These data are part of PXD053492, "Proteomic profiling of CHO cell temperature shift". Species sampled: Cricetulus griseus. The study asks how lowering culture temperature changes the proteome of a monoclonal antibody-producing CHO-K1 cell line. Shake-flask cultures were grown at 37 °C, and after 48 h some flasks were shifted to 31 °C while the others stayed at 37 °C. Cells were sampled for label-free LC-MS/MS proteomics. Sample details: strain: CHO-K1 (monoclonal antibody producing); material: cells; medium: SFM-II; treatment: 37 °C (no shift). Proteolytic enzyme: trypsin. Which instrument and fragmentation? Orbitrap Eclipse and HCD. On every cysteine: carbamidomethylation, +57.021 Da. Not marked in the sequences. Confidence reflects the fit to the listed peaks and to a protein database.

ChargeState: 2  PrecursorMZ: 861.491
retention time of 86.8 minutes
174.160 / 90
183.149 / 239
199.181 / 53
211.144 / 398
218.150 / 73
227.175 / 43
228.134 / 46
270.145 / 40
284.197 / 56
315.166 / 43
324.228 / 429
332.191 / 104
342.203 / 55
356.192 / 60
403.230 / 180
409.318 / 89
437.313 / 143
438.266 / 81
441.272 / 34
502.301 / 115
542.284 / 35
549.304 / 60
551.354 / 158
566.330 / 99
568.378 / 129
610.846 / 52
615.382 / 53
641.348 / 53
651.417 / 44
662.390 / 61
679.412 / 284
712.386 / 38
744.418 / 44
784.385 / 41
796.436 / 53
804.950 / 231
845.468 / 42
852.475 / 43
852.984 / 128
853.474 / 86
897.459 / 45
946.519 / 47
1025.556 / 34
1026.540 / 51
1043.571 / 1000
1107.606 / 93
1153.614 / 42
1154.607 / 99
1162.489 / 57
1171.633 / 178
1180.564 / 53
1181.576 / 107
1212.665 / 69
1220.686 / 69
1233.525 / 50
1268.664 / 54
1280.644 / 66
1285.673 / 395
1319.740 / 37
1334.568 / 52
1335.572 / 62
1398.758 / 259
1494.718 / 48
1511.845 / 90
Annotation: 218.150 [y2] | 332.191 [y3] | 403.230 [y4] | 502.301 [y5] | 615.382 [y6] | 744.418 [y7] | 845.468 [y8] | 946.519 [y9] | 1043.571 [y10] | 1171.633 [y11] | 1285.673 [y12] | 1398.758 [y13] | 1511.845 [y14] | 804.950 [y15^2] | 211.144 [b2] | 324.228 [b3] | 437.313 [b4] | 551.354 [b5] | 679.412 [b6] | 1107.606 [b10] | 1220.686 [b11] | 315.166 [y3-NH3] | 1025.556 [y10-H2O] | 1026.540 [y10-NH3] | 1153.614 [y11-H2O] | 1154.607 [y11-NH3] | 796.436 [y15-NH3^2] | 662.390 [b6-NH3] | 183.149 [a2] | 409.318 [a4] | 651.417 [a6] | 852.984 [precursor-NH3^2] | 199.181 [internal IL-CO] | 227.175 [internal IL] | 228.134 [internal LN] | 284.197 [internal IVA] | 342.203 [internal EIV] | 356.192 [internal LNQ] | 542.284 [internal PTTEI] | 566.330 [internal PILNQ] | 641.348 [internal PTTEIV]
First choice: LPILNQPTTEIVANAK
Assignment confidence: 99%
Other candidates: none in contention
Calculated monoisotopic mass: 1720.9723 Da
Explained intensity: 81%
Bond coverage: 14 of 15
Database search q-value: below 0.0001
Observed mass: 1720.967 Da
Order taken from the database: A15-K16